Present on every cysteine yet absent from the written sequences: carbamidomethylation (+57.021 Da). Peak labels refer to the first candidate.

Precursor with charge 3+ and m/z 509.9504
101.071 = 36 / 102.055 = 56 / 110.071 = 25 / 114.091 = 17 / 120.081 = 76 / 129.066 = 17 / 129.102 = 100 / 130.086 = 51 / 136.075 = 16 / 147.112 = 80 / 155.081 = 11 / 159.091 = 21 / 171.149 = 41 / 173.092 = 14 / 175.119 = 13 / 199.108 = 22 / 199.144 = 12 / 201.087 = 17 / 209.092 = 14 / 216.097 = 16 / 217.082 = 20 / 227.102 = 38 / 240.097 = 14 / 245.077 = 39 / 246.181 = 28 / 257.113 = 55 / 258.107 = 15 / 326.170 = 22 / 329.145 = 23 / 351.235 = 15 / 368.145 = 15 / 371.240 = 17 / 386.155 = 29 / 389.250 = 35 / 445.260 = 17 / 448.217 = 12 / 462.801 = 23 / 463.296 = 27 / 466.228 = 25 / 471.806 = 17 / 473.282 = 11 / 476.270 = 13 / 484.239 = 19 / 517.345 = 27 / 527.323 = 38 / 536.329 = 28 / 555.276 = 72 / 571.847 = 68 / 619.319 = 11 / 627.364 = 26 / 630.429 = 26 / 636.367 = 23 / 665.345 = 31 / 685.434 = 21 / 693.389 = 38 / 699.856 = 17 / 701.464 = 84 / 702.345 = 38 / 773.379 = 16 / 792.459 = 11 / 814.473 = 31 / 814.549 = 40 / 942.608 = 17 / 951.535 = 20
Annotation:
101.07 Q immonium
102.06 E immonium
114.09 a1
129.10 y1-H2O
130.09 y1-NH3
147.11 y1
257.11 b2
329.15 int. AEQ
351.24 y7²⁺
368.15 b3-H2O
371.24 y4-H2O
386.16 b3
389.25 y4
463.30 y9-NH3²⁺
471.81 y9²⁺
517.35 y5
527.32 y10-H2O²⁺
536.33 y10²⁺
571.85 y11²⁺
627.36 y12-H2O²⁺
630.43 y6
636.37 y12²⁺
701.46 y7
814.55 y8
942.61 y9
Call: [Formyl]-LDEAEQLALKGGKK
Confidence in the match: about even
Other candidates: [Formyl]-LDEAEQIALKGGKK (about even)
Mass alone cannot separate the I and L versions.
Measured neutral mass: 1526.829 Da

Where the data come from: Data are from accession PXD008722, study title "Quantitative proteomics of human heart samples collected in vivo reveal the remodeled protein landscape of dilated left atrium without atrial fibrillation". The sample originates from Homo sapiens. The sample: material: right atrium biopsy; clinical group: mitral valve regurgitation; fraction: 11. Protease used: trypsin. Instrument and fragmentation method: Q Exactive, HCD.